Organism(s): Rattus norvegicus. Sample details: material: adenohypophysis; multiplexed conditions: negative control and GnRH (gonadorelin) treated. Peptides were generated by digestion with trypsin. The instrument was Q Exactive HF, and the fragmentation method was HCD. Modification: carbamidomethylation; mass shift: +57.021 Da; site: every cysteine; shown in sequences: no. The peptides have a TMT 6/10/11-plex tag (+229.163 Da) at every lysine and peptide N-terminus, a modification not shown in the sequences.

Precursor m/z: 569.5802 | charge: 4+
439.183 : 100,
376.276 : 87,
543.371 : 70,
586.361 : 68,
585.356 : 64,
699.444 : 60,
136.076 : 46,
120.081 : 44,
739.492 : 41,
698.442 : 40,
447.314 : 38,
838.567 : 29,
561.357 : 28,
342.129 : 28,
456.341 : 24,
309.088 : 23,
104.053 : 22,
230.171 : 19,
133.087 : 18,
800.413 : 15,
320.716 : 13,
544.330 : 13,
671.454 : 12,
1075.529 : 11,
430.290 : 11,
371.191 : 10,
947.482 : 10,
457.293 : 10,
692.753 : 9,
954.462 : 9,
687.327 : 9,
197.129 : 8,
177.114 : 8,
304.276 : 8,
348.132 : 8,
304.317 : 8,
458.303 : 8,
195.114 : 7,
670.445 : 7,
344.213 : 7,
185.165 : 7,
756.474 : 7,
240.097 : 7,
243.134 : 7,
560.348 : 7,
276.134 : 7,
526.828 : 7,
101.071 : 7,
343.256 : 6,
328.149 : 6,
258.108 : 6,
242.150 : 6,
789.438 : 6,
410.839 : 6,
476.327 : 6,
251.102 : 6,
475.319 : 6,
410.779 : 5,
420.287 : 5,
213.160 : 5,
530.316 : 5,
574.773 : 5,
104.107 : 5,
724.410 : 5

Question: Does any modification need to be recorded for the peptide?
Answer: No.

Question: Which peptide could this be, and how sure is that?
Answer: SLLPVVLEQLDDYNAK [confident]

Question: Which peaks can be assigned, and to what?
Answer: y1 = 376.28, y2 = 447.31, y3 = 561.36, y4 = 724.41, y6 = 954.46, b2 = 430.29, b3 = 543.37, b5 = 739.49, b6 = 838.57, y3-NH3 = 544.33, internal LEQ = 371.19, Q immonium = 101.07, Y immonium = 136.08, cleaved tag = 230.17

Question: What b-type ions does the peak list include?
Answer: b2, b3, b5 and b6.